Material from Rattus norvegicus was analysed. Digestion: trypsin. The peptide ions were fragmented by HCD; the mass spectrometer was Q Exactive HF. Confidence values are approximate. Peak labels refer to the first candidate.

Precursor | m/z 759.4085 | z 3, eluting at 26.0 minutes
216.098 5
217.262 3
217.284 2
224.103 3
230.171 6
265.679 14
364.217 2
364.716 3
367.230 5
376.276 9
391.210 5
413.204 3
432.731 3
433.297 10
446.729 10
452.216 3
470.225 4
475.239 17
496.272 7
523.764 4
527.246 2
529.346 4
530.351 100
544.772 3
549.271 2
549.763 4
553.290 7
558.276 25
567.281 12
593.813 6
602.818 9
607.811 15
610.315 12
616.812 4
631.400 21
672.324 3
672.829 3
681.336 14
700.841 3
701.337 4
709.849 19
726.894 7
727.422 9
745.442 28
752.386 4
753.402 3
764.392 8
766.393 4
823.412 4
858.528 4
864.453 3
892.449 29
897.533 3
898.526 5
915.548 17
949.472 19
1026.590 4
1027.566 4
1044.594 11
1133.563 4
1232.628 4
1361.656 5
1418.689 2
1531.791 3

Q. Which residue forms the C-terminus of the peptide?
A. Lysine, i.e. K.

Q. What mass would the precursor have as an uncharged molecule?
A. It comes to 2275.204 Da, via (m/z − 1.00728) × 3.

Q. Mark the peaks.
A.
216.098: internal-NT
230.171: tag ion
265.679: y3^2
364.217: y5-H2O^2
367.230: b1
376.276: y1
413.204: internal-PSVE
433.297: y2
446.729: b7^2
470.225: internal-PSVEG
475.239: b8^2
496.272: b2
523.764: b9^2
530.351: y3
553.290: b3
558.276: b10-H2O^2
567.281: b10^2
607.811: b11-H2O^2
610.315: b4
616.812: b11^2
631.400: y4
672.829: b12-NH3^2
681.336: b12^2
700.841: b13-H2O^2
701.337: b13-NH3^2
709.849: b13^2
745.442: y5
753.402: precursor-H2O^3
764.392: b6
766.393: b14^2
823.412: b15^2
858.528: y6
864.453: a7
892.449: b7
897.533: y7-H2O
898.526: y7-NH3
915.548: y7
949.472: b8
1027.566: y8-NH3
1044.594: y8
1133.563: b10
1232.628: b11
1361.656: b12
1418.689: b13

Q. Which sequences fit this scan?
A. (tmt)-HEGGPGQGPSVEGLNTPGK(tmt) (0.99)

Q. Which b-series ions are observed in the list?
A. b1, b2, b3, b4, b6, b7, b8, b9, b10, b11, b12, b13, b14 and b15.